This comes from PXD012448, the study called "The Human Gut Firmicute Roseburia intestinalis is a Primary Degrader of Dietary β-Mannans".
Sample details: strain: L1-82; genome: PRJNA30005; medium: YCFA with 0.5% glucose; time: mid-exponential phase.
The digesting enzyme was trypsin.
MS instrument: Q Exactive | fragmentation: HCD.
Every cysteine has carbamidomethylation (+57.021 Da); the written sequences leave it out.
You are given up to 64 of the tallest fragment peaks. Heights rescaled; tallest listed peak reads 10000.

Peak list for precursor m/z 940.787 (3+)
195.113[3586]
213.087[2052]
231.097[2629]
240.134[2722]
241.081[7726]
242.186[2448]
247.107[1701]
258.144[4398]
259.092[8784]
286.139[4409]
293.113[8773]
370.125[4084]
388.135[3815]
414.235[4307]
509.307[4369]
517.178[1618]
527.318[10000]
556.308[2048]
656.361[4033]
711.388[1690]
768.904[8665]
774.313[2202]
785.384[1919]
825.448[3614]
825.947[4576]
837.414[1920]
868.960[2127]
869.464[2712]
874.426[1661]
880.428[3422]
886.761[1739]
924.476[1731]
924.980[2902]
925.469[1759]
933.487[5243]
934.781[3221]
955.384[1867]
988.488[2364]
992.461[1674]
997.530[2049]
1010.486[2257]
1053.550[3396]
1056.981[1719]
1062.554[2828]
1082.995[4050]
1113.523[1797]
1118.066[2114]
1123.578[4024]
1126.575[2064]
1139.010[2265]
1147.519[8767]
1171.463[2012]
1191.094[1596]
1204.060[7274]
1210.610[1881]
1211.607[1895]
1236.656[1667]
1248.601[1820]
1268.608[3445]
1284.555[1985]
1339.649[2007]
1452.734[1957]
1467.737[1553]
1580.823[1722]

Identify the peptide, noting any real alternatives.
N[Deamidated]GIKIEGLERPVNDISEKEEEEEY - 0.95

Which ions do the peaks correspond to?
internal EE-CO = 231.097, internal EE-H2O = 241.081, internal IK = 242.186, a3 = 258.144, internal EE = 259.092, b3 = 286.139, y2-H2O = 293.113, internal EEE-H2O = 370.125, internal EEE = 388.135, b4 = 414.235, b5-H2O = 509.307, internal EEEE = 517.178, b5 = 527.318, b10++ = 556.308, b6 = 656.361, b13++ = 711.388, b14++ = 768.904, b15++ = 825.448, b15++ M+1 = 825.947, b16++ = 868.960, b16++ M+1 = 869.464, b17-H2O++ = 924.476, b17-H2O++ M+1 = 924.980, b17++ = 933.487, p-H2O+++ = 934.781, y7 = 955.384, b18++ = 997.530, y18++ = 1082.995, b20-NH3++ = 1118.066, b20++ = 1126.575, y19-NH3++ = 1139.010, y19++ = 1147.519, y9 = 1171.463, b21++ = 1191.094, y20++ = 1204.060, y10 = 1284.555

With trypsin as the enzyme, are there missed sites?
2, after K4 and K18.